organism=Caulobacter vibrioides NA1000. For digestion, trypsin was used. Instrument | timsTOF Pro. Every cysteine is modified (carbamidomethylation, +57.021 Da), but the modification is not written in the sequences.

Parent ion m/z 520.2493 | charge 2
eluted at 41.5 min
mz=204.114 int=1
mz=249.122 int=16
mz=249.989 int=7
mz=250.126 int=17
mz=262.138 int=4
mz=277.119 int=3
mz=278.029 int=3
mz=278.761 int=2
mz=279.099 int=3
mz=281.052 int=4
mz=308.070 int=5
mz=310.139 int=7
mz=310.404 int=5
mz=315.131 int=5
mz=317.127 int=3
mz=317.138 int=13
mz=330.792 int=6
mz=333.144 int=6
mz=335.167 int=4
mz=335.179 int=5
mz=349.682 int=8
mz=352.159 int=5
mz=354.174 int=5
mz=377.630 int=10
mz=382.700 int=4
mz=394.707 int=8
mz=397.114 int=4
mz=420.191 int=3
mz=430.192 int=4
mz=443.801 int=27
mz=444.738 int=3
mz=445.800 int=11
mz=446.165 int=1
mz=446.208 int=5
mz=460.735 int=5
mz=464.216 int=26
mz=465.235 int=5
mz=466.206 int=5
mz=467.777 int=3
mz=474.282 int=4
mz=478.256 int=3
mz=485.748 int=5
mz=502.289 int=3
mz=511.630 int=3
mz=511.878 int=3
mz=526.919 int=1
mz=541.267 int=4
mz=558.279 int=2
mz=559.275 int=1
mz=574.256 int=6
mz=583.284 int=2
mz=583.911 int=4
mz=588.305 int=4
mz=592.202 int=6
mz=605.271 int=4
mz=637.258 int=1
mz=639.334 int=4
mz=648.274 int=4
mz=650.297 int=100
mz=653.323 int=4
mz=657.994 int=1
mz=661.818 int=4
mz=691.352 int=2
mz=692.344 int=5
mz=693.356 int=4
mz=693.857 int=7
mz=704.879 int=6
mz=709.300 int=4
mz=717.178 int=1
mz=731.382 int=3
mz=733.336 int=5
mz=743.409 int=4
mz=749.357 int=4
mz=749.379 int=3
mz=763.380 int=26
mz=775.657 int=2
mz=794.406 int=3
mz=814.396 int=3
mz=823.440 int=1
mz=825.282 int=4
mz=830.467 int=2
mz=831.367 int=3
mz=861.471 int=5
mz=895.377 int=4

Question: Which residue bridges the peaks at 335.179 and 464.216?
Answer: The gap equals 129.037 and corresponds to glutamate (E), which has a residue mass of 129.043.

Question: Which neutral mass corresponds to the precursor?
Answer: From (m/z − 1.00728) × 2 we get 1038.484 Da.

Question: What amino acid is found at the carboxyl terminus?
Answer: Lysine (K)

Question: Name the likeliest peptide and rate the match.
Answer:
1. EFIWEMGK	confident

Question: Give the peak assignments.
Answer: y5 at 650.297 | y6 at 763.380 | y4 at 464.216 | a2 at 249.122 | y5-NH3 2+ at 317.138 | y3 at 335.179 | y4-H2O at 446.208 | b2 at 277.119

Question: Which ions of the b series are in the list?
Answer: b2.

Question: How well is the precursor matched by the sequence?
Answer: A theoretical m/z of 520.2495 puts the error at -0.4 ppm.

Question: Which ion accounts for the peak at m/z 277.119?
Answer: Peak at m/z 277.119, assigned b2: the first 2 residues (EF), charge 1+.

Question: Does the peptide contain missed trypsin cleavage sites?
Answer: Missed cleavages: none.